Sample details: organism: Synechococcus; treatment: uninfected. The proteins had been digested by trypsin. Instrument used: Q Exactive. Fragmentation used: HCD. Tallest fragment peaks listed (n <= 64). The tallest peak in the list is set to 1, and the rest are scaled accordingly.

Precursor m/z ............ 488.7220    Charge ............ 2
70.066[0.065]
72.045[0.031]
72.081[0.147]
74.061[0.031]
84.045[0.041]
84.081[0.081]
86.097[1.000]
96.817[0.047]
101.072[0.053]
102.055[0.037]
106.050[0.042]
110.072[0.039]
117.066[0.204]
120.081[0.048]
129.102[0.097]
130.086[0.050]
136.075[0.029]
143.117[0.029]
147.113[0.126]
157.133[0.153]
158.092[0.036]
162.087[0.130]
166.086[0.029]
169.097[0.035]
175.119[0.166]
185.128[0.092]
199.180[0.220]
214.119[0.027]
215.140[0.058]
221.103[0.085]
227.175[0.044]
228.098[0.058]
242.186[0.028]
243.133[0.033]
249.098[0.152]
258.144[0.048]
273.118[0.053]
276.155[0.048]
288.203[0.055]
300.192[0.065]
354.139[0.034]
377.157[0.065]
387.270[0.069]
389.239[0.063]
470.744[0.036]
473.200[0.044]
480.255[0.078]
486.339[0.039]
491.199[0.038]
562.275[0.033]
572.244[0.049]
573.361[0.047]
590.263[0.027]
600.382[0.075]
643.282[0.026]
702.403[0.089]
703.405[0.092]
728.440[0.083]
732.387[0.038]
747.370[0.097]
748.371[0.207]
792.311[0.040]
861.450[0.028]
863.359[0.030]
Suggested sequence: LAESHFADS, probability 0.90
PTMs: none
Elemental formula: C42H61N11O16
Precursor error: -0.3 ppm
Bonds covered: 3 of 8
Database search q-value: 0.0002
Neutral mass: 975.429 Da
Assigned peaks: 84.045 -> Imm-E-H2O, 86.097 -> Imm-L/I, 102.055 -> Imm-E, 106.050 -> y1, 110.072 -> Imm-H, 120.081 -> Imm-F, 157.133 -> a2, 185.128 -> b2, 354.139 -> ESH internal, 792.311 -> y7, 863.359 -> y8